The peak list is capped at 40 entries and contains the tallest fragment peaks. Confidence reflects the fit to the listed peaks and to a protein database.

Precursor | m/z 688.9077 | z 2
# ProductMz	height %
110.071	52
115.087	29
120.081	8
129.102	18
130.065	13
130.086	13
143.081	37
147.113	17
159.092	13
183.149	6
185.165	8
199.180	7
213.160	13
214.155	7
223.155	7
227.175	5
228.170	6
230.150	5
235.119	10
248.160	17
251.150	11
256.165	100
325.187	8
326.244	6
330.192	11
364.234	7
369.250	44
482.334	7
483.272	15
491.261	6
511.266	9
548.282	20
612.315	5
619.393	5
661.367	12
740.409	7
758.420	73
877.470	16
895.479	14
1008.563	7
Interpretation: (carb)-VLLLHPLGGWTK (almost certain, 99%)
Share of listed intensity explained: 87%
Ion assignments:
imm. H: 110.071
a1: 115.087
y1-H2O: 129.102
y1-NH3: 130.086
b1: 143.081
y1: 147.113
imm. W: 159.092
internal LL-CO: 199.180
internal LH-CO: 223.155
internal LL: 227.175
a2: 228.170
y2-H2O: 230.150
internal HP: 235.119
y2: 248.160
internal LH: 251.150
b2: 256.165
internal PLGG: 325.187
internal LLH: 364.234
b3: 369.250
b4: 482.334
y4: 491.261
internal PLGGW: 511.266
y5: 548.282
internal PLGGWT: 612.315
b5: 619.393
y6: 661.367
y7-H2O: 740.409
y7: 758.420
y8-H2O: 877.470
y8: 895.479
y9: 1008.563

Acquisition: Material from Homo sapiens was analysed. Conditions of this sample: clinical group: histologically normal; time: adult; material: CD4+ T cells; extract: basic reversed-phase peptide fractionation; method: basic reversed-phase fractionation, LTQ Orbitrap Velos; fraction: 04. Fragmentation used: HCD.